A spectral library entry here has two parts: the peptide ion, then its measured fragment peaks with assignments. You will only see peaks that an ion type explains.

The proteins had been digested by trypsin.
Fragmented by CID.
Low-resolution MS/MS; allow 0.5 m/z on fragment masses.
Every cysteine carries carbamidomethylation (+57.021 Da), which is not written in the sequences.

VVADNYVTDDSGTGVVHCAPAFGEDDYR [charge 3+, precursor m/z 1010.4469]
{338.23, 9} y(2),
{535.44, 8} y(9)(2+),
{645.24, 10} b(6)-NH3,
{662.25, 10} b(6),
{744.33, 8} b(7)-NH3,
{754.26, 8} y(6),
{818.41, 8} y(14)(2+),
{944.64, 32} y(26)(3+),
{969.83, 27} y(18)(2+),
{972.31, 18} y(8),
{973.51, 8} y(8) 13C,
{1026.92, 14} y(19)(2+),
{1069.35, 15} y(9),
{1084.56, 21} y(20)(2+),
{1135.10, 74} y(21)(2+),
{1138.76, 10} b(22)(2+),
{1184.92, 100} y(22)(2+),
{1266.19, 17} y(23)(2+),
{1323.06, 20} y(24)(2+),
{1380.63, 10} y(25)(2+),
{1416.18, 48} y(26)(2+)
Reliability: 99%

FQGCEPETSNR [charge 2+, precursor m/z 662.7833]
{258.00, 18} b(2)-H2O,
{276.09, 36} b(2),
{333.08, 8} b(3),
{477.15, 17} y(4),
{622.15, 21} b(5),
{622.95, 7} b(5) 13C,
{703.25, 100} y(6),
{704.32, 24} y(6) 13C,
{832.23, 10} y(7),
{1049.38, 65} y(9),
{1050.29, 33} y(9) 13C
Reliability: 99%

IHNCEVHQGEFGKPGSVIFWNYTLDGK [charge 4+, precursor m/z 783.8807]
{251.09, 11} b(2),
{509.77, 14} b(8)(2+),
{602.88, 10} b(10)(2+),
{654.30, 14} b(5),
{664.12, 22} b(18)(3+),
{696.31, 13} y(6),
{753.20, 6} b(6),
{769.01, 9} b(13)(2+),
{798.93, 6} y(14)(2+),
{810.28, 15} y(7),
{811.29, 10} y(7) 13C,
{890.39, 10} b(7),
{891.40, 12} y(16)(2+),
{938.98, 13} b(17)(2+) or b(24)(3+),
{961.66, 100} y(25)(3+),
{996.29, 38} y(8),
{997.38, 15} y(8) 13C,
{1058.06, 17} y(19)(2+),
{1069.10, 11} b(19)(2+),
{1143.44, 19} y(9),
{1144.43, 11} y(9) 13C,
{1256.53, 5} y(10)
Reliability: 99%

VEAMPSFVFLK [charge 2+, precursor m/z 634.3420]
{200.96, 8} a(2),
{229.11, 21} b(2),
{300.02, 40} b(3),
{403.10, 14} a(4),
{407.11, 5} y(3),
{431.11, 26} b(4),
{432.12, 7} b(4) 13C,
{520.33, 3} y(9)(2+),
{624.98, 9} precursor-H2O(2+),
{744.13, 3} b(7)-H2O,
{745.00, 2} b(7)-H2O 13C,
{837.28, 100} y(7),
{838.35, 58} y(7) 13C,
{968.39, 6} y(8),
{969.56, 4} y(8) 13C,
{1008.50, 3} b(9),
{1039.43, 50} y(9),
{1040.39, 33} y(9) 13C,
{1168.46, 3} y(10)
Reliability: 99%